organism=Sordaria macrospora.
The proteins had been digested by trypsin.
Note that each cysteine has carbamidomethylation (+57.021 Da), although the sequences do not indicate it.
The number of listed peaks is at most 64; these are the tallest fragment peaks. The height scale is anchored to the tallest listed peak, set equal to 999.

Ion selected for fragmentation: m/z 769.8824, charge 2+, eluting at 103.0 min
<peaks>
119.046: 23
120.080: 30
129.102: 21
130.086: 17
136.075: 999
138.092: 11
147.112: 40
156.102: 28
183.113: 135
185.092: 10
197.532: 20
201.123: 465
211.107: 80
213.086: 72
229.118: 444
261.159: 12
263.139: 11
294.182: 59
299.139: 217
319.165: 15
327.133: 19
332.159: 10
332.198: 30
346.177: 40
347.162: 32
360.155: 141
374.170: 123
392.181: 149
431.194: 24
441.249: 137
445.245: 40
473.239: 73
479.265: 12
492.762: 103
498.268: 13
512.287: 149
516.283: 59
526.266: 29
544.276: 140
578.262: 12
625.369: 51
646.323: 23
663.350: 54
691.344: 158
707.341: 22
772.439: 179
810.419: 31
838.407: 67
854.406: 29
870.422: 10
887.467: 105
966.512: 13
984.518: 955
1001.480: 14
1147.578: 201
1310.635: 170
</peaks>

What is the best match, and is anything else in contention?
{"EVYYPDFLAFFK": "99%"}

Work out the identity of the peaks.
120.080 imm. F, 129.102 y1-H2O, 130.086 y1-NH3, 136.075 imm. Y, 147.112 y1, 185.092 internal PD-CO, 201.123 a2, 211.107 b2-H2O, 213.086 internal PD, 229.118 b2, 261.159 internal FL, 263.139 internal VY, 294.182 y2, 299.139 internal YY-CO, 327.133 internal YY, 332.198 internal FLA, 360.155 internal PDF, 374.170 b3-H2O, 392.181 b3, 441.249 y3, 473.239 internal PDFL, 479.265 internal FLAF, 492.762 y8++, 512.287 y4, 544.276 internal PDFLA, 625.369 y5, 691.344 internal PDFLAF, 772.439 y6, 887.467 y7, 966.512 y8-H2O, 984.518 y8, 1147.578 y9, 1310.635 y10